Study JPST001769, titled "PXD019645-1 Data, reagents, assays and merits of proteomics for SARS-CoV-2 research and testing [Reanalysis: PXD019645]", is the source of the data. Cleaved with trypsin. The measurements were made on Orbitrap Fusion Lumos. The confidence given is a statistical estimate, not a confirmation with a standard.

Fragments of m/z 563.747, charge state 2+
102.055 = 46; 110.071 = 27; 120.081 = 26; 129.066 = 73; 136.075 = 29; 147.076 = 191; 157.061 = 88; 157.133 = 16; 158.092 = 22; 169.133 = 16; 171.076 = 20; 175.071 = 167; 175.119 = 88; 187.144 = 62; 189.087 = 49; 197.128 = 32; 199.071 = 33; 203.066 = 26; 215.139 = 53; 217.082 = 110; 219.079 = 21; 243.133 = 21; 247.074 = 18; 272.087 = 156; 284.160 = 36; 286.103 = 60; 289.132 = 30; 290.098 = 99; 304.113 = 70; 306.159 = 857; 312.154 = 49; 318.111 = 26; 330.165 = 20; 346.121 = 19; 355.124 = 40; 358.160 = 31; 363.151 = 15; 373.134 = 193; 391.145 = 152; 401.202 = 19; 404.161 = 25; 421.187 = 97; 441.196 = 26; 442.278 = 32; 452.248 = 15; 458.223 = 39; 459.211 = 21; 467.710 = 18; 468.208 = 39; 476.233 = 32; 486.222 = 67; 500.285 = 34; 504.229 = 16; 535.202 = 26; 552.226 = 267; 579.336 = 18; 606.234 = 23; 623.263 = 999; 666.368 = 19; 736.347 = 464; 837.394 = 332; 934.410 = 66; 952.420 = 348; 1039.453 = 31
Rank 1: SSDTLAMDMR
Probability: 0.99
Molecular formula: C43H75N13O18S2
Calculated monoisotopic mass: 1125.4794 Da
Cleavages seen: 9 of 9
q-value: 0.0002
Assignments: 175.119 y_1, 306.159 y_2, 421.187 y_3, 552.226 y_4, 623.263 y_5, 736.347 y_6, 837.394 y_7, 952.420 y_8, 1039.453 y_9, 175.071 b_2, 290.098 b_3, 391.145 b_4, 504.229 b_5, 158.092 y_1-17, 289.132 y_2-17, 404.161 y_3-17, 535.202 y_4-17, 606.234 y_5-17, 934.410 y_8-18, 467.710 y_8-18^2, 157.061 b_2-18, 272.087 b_3-18, 373.134 b_4-18, 486.222 b_5-18, 147.076 a_2, 363.151 a_4, 476.233 a_5, 187.144 internal TL-28, 189.087 internal DT-28, 197.128 internal TL-18, 199.071 internal DT-18, 203.066 internal SD, 215.139 internal TL, 217.082 internal DT, 219.079 internal MD-28, 247.074 internal MD, 286.103 internal SDT-18, 304.113 internal SDT, 312.154 internal DTL-18, 318.111 internal AMD, 330.165 internal DTL, 401.202 internal DTLA